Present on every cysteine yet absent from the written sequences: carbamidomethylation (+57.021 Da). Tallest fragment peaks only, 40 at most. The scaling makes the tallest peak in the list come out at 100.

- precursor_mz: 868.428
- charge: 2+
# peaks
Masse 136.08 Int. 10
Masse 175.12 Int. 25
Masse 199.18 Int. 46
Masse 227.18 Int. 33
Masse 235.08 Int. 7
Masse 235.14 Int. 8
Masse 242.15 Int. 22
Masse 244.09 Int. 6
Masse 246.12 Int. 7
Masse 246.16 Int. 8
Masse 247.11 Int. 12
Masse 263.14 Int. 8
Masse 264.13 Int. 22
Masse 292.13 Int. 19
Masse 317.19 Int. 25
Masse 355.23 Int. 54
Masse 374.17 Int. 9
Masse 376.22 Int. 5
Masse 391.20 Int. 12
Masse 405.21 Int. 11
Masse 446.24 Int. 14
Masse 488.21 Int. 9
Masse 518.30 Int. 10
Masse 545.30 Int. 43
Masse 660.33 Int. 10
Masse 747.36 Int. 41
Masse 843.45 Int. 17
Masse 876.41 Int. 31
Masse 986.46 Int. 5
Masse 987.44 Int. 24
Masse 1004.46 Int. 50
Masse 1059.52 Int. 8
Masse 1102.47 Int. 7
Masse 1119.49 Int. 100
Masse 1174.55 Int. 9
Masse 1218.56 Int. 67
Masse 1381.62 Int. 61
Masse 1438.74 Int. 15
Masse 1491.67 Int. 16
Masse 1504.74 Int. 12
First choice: LLQYVDQESDVEAAR (confidence 0.99)
Modifications: none | Formula: C74H118N20O28 | Calculated monoisotopic mass: 1734.8424 Da | Observed mass: 1734.841 Da | Peptide ends: one end was not made by the enzyme | Order not fixed by the main ion series: none
Assignments:
136.08  imm(Y)
175.12  y(1)
199.18  a(2)
227.18  b(2)
235.14  internal YV-28
242.15  internal LQ
244.09  internal DQ
246.16  y(2)
263.14  internal YV
264.13  internal QY-28
292.13  internal QY
317.19  y(3)
355.23  b(3)
391.20  internal QYV
405.21  internal LQY
446.24  y(4)
518.30  b(4)
545.30  y(5)
660.33  y(6)
747.36  y(7)
876.41  y(8)
986.46  y(9)-18
987.44  y(9)-17
1004.46  y(9)
1102.47  y(10)-17
1119.49  y(10)
1218.56  y(11)
1381.62  y(12)
1491.67  y(13)-18

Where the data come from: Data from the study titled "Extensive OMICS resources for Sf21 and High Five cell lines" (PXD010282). Organisms in this study: Spodoptera frugiperda and Trichoplusia ni. Sample conditions: strain: Sf21; material: cells; extract: tryptic peptides, high pH reversed-phase prefractionated; method: MaxQuant Andromeda peak list, HCD FTMS. Peptides were produced with trypsin as the protease. Fragment m/z values are singly charged equivalents where a charge could be assigned, and as recorded otherwise.